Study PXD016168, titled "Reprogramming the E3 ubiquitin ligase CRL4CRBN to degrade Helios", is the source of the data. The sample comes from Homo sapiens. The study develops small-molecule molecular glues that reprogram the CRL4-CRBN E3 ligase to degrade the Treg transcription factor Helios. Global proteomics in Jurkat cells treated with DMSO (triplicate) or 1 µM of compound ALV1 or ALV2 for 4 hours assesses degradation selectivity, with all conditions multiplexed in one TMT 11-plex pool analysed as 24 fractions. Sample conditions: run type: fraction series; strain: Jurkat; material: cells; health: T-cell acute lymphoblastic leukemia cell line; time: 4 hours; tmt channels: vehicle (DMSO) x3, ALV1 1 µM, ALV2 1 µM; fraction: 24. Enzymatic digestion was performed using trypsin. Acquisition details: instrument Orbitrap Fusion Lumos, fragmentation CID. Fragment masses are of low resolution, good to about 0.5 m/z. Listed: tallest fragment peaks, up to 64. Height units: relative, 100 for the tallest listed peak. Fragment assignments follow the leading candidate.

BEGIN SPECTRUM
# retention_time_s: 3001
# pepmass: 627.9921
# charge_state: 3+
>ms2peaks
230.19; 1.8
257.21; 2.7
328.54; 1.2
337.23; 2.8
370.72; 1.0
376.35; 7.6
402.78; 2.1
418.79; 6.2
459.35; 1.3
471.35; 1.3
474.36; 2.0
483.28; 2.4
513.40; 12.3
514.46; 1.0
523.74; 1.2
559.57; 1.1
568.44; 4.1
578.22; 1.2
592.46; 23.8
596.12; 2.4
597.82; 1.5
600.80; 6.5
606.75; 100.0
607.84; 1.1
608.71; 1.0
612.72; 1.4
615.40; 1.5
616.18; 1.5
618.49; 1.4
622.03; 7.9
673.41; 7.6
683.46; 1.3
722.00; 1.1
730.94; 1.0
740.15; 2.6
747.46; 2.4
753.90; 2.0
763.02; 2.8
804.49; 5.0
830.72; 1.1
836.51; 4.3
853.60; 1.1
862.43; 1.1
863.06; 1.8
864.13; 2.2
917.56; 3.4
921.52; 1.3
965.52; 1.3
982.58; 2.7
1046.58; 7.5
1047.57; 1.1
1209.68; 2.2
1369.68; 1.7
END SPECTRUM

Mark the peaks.
y1 +K[TMT6plex] = 376.35 | y2 +H = 513.40 | y2++ = 257.21 | y3 +C[Carbamidomethyl] = 673.41 | y3++ = 337.23 | y4 +Y = 836.51 | y4++ = 418.79 | y5 +E = 965.52 | y5++ = 483.28 | y7++ +GL = 568.44 | y10++ +LM[Oxidation]E = 763.02 | b4 = 747.46 | b5 +G = 804.49 | b5++ = 402.78 | b6 +L = 917.56 | b7 +E = 1046.58 | b8 +Y = 1209.68 | b9 +C[Carbamidomethyl] = 1369.68 | y5-H2O++ = 474.36 | prec-H2O+++ = 622.03 | y2 13C = 514.46 | b7 13C = 1047.57

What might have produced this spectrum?
[TMT6plex]-QLM[Oxidation]EGLEYC[Carbamidomethyl]HK[TMT6plex]
Estimated confidence: 0.99

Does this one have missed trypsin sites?
It has none.